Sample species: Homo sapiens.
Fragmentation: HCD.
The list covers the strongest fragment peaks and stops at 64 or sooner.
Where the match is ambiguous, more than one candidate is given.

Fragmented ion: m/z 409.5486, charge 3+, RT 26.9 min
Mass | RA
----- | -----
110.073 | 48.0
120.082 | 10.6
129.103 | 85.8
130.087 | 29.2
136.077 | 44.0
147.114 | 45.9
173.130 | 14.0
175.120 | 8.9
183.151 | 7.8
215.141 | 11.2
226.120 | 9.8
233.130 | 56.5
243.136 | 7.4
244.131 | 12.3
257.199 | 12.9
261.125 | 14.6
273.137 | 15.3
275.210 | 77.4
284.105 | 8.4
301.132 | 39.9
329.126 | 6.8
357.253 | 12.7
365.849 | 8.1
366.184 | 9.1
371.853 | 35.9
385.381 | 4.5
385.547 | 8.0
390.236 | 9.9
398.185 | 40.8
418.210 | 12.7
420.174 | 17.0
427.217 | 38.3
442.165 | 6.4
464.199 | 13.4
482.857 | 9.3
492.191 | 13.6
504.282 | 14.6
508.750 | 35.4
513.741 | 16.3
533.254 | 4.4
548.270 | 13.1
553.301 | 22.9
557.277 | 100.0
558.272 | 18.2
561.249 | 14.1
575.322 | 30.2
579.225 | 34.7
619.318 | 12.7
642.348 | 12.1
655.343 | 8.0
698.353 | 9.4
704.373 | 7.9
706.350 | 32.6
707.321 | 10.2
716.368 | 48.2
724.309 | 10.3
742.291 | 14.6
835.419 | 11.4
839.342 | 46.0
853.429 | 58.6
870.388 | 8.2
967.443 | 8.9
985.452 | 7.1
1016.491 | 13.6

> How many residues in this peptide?
9 amino acid residues.

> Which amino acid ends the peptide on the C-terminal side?
Residue: lysine (K).

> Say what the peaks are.
110.073 [immonium H], 129.103 [y1-H2O], 130.087 [y1-NH3], 136.077 [immonium Y], 147.114 [y1], 183.151 [a2], 233.130 [int PY-CO], 244.131 [int DK], 257.199 [y2-H2O], 261.125 [int PY], 273.137 [int YH-CO], 275.210 [y2], 301.132 [int YH], 371.853 [y8+++], 390.236 [y3], 398.185 [int PYH], 418.210 [y6-H2O++], 427.217 [y6++], 442.165 [int YYD], 464.199 [int YHY], 508.750 [y7++], 548.270 [y8-H2O++], 553.301 [y4], 557.277 [y8++], 561.249 [int PYHY], 579.225 [int HYYD], 698.353 [y5-H2O], 716.368 [y5], 835.419 [y6-H2O], 839.342 [int PYHYYD], 853.429 [y6], 1016.491 [y7]

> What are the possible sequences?
LPYHYYDKK (secure)